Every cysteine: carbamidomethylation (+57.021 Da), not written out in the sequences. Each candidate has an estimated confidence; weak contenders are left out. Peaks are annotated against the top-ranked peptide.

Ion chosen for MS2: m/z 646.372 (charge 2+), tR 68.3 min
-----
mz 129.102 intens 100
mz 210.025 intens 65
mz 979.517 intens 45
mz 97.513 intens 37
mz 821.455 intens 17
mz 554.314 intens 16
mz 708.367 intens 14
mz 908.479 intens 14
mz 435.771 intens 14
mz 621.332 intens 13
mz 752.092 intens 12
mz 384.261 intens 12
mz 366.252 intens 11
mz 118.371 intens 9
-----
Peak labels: 366.252 = b4-H2O; 384.261 = b4; 554.314 = y10++; 621.332 = y5; 708.367 = y6; 821.455 = y7; 908.479 = y8; 979.517 = y9
Best match: ALKASLSPSVYR
Confidence in the match: 99%
Next best: nothing close
PTMs: none
Calculated mass: 1290.7296 Da
Bonds covered: 6 of 11
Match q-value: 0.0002
Residues the ladder does not order: A1-L2, P8-R12

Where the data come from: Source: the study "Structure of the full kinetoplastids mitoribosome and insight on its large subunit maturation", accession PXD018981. Organisms in this study: Leishmania tarentolae and Trypanosoma cruzi cruzi. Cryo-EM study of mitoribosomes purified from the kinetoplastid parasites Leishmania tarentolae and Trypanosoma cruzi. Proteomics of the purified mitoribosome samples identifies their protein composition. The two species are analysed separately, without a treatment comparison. Digestion enzyme: trypsin. Data acquired on Q Exactive.